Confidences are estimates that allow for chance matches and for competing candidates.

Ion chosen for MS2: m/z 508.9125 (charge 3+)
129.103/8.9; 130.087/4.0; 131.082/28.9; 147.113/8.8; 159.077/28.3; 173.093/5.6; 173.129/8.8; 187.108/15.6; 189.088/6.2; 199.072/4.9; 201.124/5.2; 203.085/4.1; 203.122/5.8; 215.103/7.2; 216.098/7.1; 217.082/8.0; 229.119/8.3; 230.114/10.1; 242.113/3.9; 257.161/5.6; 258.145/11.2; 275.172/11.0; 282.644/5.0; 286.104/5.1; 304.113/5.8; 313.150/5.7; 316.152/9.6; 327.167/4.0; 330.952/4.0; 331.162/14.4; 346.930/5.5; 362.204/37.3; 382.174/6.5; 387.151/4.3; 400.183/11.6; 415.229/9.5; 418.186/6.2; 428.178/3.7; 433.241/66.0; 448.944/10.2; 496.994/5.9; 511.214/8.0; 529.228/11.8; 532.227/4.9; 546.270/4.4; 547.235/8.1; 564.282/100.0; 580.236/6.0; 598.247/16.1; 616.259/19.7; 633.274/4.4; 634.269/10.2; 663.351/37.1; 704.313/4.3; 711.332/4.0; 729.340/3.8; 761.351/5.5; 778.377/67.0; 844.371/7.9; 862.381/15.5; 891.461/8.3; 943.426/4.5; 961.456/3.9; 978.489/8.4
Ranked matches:
- SAATSESLDVMASQK (prob. 0.99)
Mods: none | Formula: C61H105N17O26S | Theoretical neutral mass: 1523.7137 Da | Precursor mass error: +1.3 ppm | Taxon: Homo sapiens | Observed mass: 1523.716 Da
Peak annotations: y1-H2O+ (129.103), y1-NH3+ (130.087), a2+ (131.082), y1+ (147.113), b2+ (159.077), y3-NH3++ (173.093), SL-CO internal (173.129), DV-CO internal (187.108), TS internal (189.088), SE-H2O internal (199.072), SL internal (201.124), MA internal (203.085), DV internal (215.103), SQ internal (216.098), SE internal (217.082), LD internal (229.119), b3+ (230.114), y2-H2O+ (257.161), y2-NH3+ (258.145), y2+ (275.172), y5++ (282.644), SES-H2O internal (286.104), SES internal (304.113), b4-H2O+ (313.150), SLD internal (316.152), b4+ (331.162), y3+ (362.204), b5-H2O+ (400.183), y4-H2O+ (415.229), y4+ (433.241), b6-H2O+ (529.228), y5-H2O+ (546.270), b6+ (547.235), y5+ (564.282), b7-H2O+ (616.259), b7+ (634.269), y6+ (663.351), b8-H2O+ (729.340), y7-NH3+ (761.351), y7+ (778.377), b9-H2O+ (844.371), b9+ (862.381), y8+ (891.461), b10+ (961.456), y9+ (978.489)

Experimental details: The biological material was derived from Homo sapiens. The peptide ions were fragmented by HCD.